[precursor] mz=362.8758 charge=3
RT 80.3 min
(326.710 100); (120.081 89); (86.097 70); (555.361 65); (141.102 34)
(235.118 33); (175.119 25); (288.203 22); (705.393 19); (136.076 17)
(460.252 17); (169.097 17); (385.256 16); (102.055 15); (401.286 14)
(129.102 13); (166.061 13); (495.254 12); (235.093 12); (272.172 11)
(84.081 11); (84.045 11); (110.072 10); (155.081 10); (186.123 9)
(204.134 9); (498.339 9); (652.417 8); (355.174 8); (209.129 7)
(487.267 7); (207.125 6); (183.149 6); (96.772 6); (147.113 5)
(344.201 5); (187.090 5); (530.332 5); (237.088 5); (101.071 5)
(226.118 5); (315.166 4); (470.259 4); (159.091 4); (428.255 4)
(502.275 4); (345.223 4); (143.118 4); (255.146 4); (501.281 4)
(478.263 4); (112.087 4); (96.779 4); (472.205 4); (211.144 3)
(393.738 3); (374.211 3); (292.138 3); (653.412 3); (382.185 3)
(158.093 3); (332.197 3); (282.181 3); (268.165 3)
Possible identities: {"IK[Carbamidomethyl]EEELLR": 0.40, "[Carbamidomethyl]-IKEEELLR": 0.25, "IKE[Carbamidomethyl]EELLR": 0.05}
The fragments leave the site open.
Fragment ions, assuming the first:
imm(E-H2O) 84.045
imm(L/I) 86.097
imm(E) 102.055
imm(R-NH3) 112.087
b2-H2O^2 141.102
y1-NH3 158.093
y1 175.119
b2-NH3 282.181
y2 288.203
y3 401.286
b3 428.255
y7-H2O^2 478.263
y7^2 487.267
y4 530.332

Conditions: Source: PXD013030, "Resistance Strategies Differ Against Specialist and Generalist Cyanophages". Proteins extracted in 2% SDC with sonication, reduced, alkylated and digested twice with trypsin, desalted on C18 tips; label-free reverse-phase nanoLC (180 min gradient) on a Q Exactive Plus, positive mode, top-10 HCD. Sample details: organism: Synechococcus; treatment: cyanophage infection. The peptides come from proteins digested with trypsin. Fragmentation = HCD.